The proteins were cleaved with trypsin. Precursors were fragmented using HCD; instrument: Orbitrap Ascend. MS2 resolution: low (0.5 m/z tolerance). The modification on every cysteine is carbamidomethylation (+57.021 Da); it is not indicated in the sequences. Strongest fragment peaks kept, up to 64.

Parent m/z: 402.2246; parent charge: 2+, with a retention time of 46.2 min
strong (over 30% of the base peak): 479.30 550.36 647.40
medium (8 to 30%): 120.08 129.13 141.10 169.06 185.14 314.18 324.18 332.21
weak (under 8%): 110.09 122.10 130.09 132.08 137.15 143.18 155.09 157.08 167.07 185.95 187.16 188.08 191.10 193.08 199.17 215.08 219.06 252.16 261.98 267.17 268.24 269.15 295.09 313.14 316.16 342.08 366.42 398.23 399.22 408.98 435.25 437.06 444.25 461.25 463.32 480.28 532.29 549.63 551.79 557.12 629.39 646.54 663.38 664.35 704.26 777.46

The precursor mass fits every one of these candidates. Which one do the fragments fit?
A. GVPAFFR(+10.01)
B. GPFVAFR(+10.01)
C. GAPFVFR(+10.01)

(A)

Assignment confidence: 99%
Fragment annotation:
120.08	imm. F
129.13	a2
157.08	b2
167.07	y1-H2O
185.14	y1
314.18	y2-H2O
324.18	y5^2
332.21	y2
461.25	y3-H2O
479.30	y3
480.28	y3 M+1
532.29	y4-H2O
550.36	y4
629.39	y5-H2O
647.40	y5